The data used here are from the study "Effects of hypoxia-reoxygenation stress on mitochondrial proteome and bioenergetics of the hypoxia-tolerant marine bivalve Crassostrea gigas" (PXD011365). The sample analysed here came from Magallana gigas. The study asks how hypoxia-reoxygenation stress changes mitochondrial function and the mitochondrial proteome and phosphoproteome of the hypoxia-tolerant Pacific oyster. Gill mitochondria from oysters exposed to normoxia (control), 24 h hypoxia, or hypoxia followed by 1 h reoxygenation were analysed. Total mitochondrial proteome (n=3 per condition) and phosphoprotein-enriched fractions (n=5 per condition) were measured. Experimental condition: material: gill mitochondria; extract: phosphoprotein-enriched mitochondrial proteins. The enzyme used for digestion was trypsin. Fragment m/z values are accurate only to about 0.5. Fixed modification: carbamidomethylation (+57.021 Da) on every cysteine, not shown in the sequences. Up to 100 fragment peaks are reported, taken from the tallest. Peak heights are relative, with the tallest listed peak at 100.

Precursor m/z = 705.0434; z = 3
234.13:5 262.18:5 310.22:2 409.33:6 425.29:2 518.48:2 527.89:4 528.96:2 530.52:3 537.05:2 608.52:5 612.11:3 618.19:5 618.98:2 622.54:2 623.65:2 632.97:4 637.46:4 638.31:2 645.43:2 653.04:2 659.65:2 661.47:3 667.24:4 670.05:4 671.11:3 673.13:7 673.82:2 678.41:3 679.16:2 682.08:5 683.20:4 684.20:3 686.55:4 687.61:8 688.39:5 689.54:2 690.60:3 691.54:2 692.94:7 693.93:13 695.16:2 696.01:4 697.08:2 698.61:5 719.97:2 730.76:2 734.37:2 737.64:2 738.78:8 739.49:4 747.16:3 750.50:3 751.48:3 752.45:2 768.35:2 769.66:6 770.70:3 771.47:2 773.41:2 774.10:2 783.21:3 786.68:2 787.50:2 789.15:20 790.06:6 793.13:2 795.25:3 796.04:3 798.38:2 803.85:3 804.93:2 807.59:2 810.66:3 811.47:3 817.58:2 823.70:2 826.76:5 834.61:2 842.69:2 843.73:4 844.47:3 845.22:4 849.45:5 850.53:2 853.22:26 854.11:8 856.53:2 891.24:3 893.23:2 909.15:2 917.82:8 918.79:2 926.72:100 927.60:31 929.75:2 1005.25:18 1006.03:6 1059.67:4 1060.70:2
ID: NFFQTMERPIVLLVDYK
Estimated confidence: 0.99
Molecular formula: C99H153N23O26S
Precursor error: +0.3 ppm
Backbone bonds with an ion: 7 of 16
Residues whose order the peaks leave open: N1-F2, T5-R8, P9-V11, L13-D15, Y16-K17
Annotated peaks: b2 (262.18), y2 (310.22), b3 (409.33), y5 (637.46), y6 (750.50), y13(2+) (789.15), y14(2+) (853.22), y15(2+) (926.72), y9 (1059.67), y9 13C (1060.70)